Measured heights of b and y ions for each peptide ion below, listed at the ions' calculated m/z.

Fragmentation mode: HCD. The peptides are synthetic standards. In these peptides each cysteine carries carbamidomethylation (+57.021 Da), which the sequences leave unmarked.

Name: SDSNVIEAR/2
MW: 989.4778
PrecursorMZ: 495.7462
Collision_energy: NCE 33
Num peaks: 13
175.119 130 y(1)
203.066 350 b(2)
246.156 390 y(2)
290.098 70 b(3)
351.201 10 y(6)^2
375.199 420 y(3)
404.141 80 b(4)
488.283 999 y(4)
503.210 80 b(5)
587.351 390 y(5)
701.394 250 y(6)
788.426 430 y(7)
903.453 40 y(8)

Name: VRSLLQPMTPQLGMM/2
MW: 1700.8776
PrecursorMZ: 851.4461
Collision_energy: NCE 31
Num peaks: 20
150.058 100 y(1)
256.177 30 b(2)
281.099 160 y(2)
338.120 40 y(3)
451.204 80 y(4)
456.293 30 b(4)
513.792 50 b(9)^2
569.377 160 b(5)
626.348 40 b(11)^2
676.316 440 y(6)
682.890 80 b(12)^2
697.436 999 b(6)
711.400 220 b(13)^2
777.363 80 y(7)
925.529 150 b(8)
1005.457 250 y(9)
1026.576 639 b(9)
1251.688 200 b(11)
1364.772 90 b(12)
1421.793 130 b(13)

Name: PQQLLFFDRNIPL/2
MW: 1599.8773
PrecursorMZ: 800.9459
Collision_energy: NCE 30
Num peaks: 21
226.119 579 b(2)
229.155 999 y(2)
342.239 20 y(3)
354.177 519 b(3)
467.261 290 b(4)
573.309 60 b(9)^2
580.345 110 b(5)
612.383 100 y(5)
630.330 490 b(10)^2
686.872 150 b(11)^2
727.410 110 y(6)
735.399 30 b(12)^2
874.482 200 b(7)
1021.547 370 y(8)
1134.631 300 y(9)
1145.610 10 b(9)
1247.715 190 y(10)
1259.653 100 b(10)
1372.737 270 b(11)
1375.773 230 y(11)
1503.832 10 y(12)

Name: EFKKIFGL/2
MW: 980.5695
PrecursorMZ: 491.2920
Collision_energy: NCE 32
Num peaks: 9
132.102 999 y(1)
189.123 719 y(2)
336.192 240 y(3)
353.237 80 y(6)^2
425.745 330 b(7)^2
426.771 260 y(7)^2
577.371 460 y(5)
646.392 90 b(5)
705.466 509 y(6)